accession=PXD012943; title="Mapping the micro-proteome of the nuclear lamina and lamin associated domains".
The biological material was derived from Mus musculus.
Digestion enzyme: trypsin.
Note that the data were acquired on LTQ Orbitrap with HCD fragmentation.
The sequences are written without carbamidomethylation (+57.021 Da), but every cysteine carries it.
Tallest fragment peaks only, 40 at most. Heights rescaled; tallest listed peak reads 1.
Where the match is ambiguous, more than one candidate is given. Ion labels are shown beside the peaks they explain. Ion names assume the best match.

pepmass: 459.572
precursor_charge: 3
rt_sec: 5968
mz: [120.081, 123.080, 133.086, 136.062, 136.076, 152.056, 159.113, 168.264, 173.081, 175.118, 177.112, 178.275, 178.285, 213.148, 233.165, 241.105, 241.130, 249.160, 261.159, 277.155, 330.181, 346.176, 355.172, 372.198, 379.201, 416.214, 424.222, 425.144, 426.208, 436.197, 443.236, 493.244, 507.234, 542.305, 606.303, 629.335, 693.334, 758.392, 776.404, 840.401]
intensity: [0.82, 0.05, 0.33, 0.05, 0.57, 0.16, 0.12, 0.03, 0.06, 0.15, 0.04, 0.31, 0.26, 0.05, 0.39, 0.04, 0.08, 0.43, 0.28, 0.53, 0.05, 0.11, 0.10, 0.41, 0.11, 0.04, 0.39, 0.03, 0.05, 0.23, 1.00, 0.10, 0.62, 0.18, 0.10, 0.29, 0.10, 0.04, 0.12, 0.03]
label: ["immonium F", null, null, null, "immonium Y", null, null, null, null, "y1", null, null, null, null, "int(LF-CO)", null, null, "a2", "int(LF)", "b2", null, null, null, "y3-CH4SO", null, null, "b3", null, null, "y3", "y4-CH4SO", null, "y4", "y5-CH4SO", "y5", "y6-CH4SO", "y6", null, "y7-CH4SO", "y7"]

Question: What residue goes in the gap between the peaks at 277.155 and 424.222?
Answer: Gap: 147.067 | Match: phenylalanine (F) | Residue mass: 147.068

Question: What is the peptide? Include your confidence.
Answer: YLFIFSVANM[Oxidation]R [almost certain]

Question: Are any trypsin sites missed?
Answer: Missed sites: 0.

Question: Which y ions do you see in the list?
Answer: y1, y3, y4, y5, y6 and y7.

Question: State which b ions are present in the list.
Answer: b2 and b3.

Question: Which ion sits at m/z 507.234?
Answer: Identity of m/z 507.234: y4 - the last 4 residues (ANMR), charge 1+.